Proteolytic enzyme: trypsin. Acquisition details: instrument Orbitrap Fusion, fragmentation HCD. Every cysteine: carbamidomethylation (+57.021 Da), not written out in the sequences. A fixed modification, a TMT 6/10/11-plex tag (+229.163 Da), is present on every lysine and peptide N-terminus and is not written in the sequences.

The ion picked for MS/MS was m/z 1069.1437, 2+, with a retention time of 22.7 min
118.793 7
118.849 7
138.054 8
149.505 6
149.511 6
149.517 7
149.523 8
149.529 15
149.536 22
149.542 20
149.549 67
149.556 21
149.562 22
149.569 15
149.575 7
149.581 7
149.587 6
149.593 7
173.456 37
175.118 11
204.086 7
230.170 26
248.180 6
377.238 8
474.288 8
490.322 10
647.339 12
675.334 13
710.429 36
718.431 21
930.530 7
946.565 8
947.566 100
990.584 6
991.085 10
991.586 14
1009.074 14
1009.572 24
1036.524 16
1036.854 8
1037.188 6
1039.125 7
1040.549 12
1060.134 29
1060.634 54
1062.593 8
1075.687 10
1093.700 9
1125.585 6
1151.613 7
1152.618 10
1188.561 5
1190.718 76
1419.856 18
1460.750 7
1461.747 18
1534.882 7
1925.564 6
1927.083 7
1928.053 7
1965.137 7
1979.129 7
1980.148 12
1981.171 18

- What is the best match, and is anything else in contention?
  FLIDKN(+0.98)GCVVKR (high, 99%)

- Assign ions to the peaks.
  y1+ 175.12
intact tag 230.17
b1+ 377.24
y6++ 474.29
b2+ 490.32
y8++ 710.43
b4+ 718.43
y6-NH3+ 930.53
y6+ 947.57
precursor-H2O++ 1060.13
precursor-NH3++ 1060.63
y7+ 1062.59
b5+ 1075.69
b6+ 1190.72
y8+ 1419.86
y9+ 1534.88

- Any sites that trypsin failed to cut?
  The enzyme failed to cut after K5 and K11, giving a count of 2.

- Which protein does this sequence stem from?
  Phospholipid hydroperoxide glutathione peroxidase GPX4 (GPX4, P36969), residues 168 to 179.

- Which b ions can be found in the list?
  b1, b2, b4, b5 and b6.